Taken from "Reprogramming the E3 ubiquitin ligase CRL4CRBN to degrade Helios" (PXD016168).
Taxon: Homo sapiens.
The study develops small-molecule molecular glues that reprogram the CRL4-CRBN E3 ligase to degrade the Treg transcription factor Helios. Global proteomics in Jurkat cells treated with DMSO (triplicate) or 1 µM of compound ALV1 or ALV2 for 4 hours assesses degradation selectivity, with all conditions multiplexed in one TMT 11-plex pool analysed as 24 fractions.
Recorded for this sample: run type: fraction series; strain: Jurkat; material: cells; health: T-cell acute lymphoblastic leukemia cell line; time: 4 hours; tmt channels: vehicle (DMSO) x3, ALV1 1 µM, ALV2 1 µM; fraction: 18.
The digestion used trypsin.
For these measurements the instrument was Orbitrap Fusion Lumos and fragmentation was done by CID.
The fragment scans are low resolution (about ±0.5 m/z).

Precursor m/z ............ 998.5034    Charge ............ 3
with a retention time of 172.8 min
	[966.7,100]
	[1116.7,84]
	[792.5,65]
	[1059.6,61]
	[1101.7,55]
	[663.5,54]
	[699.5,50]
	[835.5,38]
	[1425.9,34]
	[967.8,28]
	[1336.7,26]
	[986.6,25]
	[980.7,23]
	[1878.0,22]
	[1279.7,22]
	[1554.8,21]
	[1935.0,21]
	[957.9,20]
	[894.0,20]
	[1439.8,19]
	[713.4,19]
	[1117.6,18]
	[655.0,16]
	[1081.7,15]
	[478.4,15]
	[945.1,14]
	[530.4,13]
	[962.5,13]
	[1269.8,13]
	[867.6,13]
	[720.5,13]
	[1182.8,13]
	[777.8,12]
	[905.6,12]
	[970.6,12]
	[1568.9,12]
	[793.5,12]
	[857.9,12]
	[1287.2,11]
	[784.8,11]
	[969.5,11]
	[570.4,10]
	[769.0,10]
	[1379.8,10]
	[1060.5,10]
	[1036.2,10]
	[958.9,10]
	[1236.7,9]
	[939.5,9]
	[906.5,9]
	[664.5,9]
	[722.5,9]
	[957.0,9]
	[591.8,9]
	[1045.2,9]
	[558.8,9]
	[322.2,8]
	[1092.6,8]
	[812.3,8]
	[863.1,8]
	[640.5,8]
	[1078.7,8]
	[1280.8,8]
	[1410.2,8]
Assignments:
y2 +FR: 322.2
y4 +GV: 478.4
y6 +GQ: 663.5
y7 +E: 792.5
y8 +I: 905.6
y9 +G: 962.5
y10 +P: 1059.6
y10^2: 530.4
y11 +G: 1116.7
y11^2: 558.8
y12 +Y: 1279.7
y12^2: 640.5
y13 +C(+57.02): 1439.8
y13^2: 720.5
y14 +Q(+0.98): 1568.9
y14^2: 784.8
y16^2 +GV: 863.1
y18^2 +TS: 957.0
b3 +(+229.16)-LQV: 570.4
b4 +E: 699.5
b6 +PA: 867.6
b7 +V: 966.7
b8 +D: 1081.7
b9 +T: 1182.8
b10 +S: 1269.8
b12 +GV: 1425.9
b13 +Q(+0.98): 1554.8
b15 +C(+57.02)Y: 1878.0
b15^2: 939.5
b16 +G: 1935.0
b18^2 +PG: 1045.2
b19^2 +I: 1101.7
b23^2: 1287.2
b24^2 +V: 1336.7
b25^2 +F: 1410.2
b13-H2O^2: 769.0
b18-H2O^2: 1036.2
y6 M+1: 664.5
y7 M+1: 793.5
b7 M+1: 967.8
y10 M+1: 1060.5
y11 M+1: 1117.6
y12 M+1: 1280.8
Best match: (+229.16)-LQVEPAVDTSGVQ(+0.98)C(+57.02)YGPGIEGQGVFR [almost certain, 99%]
Molecular formula: C128[13C]4H206N33[15N]O43S
Backbone bonds with an ion: 20 of 25
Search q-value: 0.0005
Protein match: Filamin-A (FLNA, P21333)
Organism: Homo sapiens
Order not fixed by the main ion series: L1-V3, P5-A6, G11-V12, G21-Q22